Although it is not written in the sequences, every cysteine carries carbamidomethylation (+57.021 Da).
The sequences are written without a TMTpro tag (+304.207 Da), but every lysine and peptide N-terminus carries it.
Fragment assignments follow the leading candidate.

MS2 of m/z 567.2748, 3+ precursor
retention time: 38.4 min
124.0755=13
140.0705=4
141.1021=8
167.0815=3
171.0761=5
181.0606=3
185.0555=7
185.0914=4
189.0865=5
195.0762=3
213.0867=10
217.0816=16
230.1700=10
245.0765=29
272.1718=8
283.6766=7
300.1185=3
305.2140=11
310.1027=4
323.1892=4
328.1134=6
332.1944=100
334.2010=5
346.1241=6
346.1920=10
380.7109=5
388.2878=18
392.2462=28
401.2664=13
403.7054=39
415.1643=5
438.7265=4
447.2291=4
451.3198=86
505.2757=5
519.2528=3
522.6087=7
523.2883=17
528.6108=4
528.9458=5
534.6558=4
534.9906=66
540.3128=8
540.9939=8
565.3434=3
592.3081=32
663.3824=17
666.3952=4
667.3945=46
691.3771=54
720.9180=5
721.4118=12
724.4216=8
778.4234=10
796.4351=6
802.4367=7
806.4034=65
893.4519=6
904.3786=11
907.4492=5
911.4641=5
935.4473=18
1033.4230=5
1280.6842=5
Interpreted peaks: 189.09 internal TD-CO, 217.08 internal TD, 245.08 internal DE, 283.68 y2²⁺, 305.21 whole tag, 328.11 internal DET-H2O, 334.20 y3²⁺, 346.12 internal DET, 392.25 b1, 447.23 y5-H2O²⁺, 451.32 y1, 505.28 b2-H2O, 523.29 b2, 592.31 b3-H3PO4, 667.39 y3, 691.38 b4-H3PO4, 778.42 y4-H2O, 796.44 y4, 806.40 b5-H3PO4, 893.45 y5-H2O, 904.38 b5, 911.46 y5, 935.45 b6-H3PO4, 1033.42 b6
First choice: SMS(+79.97)VDETDK
ID confidence: near certain
Lower-ranked matches: none found
PTMs: phosphorylation on S3
Calculated monoisotopic mass: 1698.8033 Da
Precursor error: -0.4 ppm
Bonds covered: 7 of 8
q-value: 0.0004
Protein: Cordon-bleu protein-like 1 (COBLL1, Q53SF7)
Position in protein: 324-332

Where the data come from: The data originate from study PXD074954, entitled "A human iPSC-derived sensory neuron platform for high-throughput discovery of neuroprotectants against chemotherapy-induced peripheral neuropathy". The sample was obtained from Homo sapiens. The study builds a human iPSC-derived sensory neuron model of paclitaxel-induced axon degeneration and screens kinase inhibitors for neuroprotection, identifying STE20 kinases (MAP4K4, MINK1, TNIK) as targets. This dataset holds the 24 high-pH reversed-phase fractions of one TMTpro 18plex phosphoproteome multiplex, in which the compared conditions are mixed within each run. Recorded for this sample: run type: fraction series; extract: Fe-NTA phosphopeptide enrichment; fraction: 21. Proteolysis was carried out with trypsin. Acquisition details: instrument Orbitrap Ascend, fragmentation HCD.